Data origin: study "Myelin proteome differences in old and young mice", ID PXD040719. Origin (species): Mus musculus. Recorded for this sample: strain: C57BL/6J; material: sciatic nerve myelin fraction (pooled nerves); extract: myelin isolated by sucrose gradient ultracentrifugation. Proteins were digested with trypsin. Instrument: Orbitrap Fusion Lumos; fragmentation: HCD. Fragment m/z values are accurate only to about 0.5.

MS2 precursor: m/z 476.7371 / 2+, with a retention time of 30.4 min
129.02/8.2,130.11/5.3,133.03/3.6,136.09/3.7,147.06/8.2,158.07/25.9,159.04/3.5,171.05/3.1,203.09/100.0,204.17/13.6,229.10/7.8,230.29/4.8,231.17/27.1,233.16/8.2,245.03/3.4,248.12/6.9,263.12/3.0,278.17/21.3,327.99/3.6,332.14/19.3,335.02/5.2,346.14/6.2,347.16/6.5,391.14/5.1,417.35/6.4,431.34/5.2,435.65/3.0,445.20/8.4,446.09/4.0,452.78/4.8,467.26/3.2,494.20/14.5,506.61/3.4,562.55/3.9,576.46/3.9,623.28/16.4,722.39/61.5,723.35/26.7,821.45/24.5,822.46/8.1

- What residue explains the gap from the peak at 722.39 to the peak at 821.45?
  Gap: 99.06 | Match: valine (V) | Residue mass: 99.07

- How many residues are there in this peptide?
  Number of residues: 8.

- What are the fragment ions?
  y1 +K 147.06, y2 +M 278.17, y3 +I 391.14, y4 +C 494.20, y5 +E 623.28, y6 +V 722.39, y7 +V 821.45, b2 +MV 231.17, y1-H2O 129.02, a2 203.09, y6 iso1 723.35, y7 iso1 822.46

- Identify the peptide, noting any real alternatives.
  MVVECIMK (confidence 0.99)

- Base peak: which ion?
  m/z 203.09: a2, the first 2 residues (MV), charge 1+, minus CO.

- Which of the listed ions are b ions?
  b2.